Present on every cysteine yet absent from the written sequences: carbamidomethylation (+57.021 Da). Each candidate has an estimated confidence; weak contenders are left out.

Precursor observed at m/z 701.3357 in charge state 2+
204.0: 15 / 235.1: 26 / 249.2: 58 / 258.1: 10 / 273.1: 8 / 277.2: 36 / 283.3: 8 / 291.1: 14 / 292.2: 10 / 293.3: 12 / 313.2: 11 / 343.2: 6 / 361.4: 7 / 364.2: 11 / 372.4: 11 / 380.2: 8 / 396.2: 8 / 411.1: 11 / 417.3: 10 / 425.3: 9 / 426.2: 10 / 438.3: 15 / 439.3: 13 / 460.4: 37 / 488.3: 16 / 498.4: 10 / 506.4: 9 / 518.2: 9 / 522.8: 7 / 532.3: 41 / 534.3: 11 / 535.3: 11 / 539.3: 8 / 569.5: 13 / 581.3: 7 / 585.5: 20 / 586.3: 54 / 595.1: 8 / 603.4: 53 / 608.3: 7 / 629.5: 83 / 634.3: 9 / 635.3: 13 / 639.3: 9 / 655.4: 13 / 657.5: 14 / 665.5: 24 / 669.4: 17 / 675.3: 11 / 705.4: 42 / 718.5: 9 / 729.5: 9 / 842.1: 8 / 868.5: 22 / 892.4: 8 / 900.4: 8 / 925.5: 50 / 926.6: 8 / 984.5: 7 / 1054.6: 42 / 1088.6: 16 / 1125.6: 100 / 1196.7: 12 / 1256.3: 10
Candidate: YIAEGYADTEAAK
Posterior probability: 0.99
Elemental formula: C62H92N14O23
Theoretical neutral mass: 1400.6460 Da
Error: +7.8 ppm
Share of listed intensity explained: 34%
Backbone bonds with an ion: 7 of 12
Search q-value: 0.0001
Protein match: Isobutyryl-CoA dehydrogenase, mitochondrial (CGC20_32915, A0A3S7X0K3)
Position in protein: 312-324
Protein's organism: Leishmania donovani
Stretches of unproven order: Y1-I2, D8-T9, E10-K13
Fragment annotation: 249.2 a2, 277.2 b2, 534.3 b5, 634.3 y6, 669.4 a6, 705.4 y7, 868.5 y8, 925.5 y9, 926.6 y9 13C, 984.5 b9, 1054.6 y10, 1125.6 y11

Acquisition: The sample comes from Leishmania donovani. Experimental condition: strain: HU3; material: promastigote cells; time: mid-logarithmic growth phase; medium: RPMI with 10% fetal bovine serum and hemin. Proteins were proteolysed with trypsin. Instrument used: LTQ Orbitrap Velos. Fragment m/z values are accurate only to about 0.5.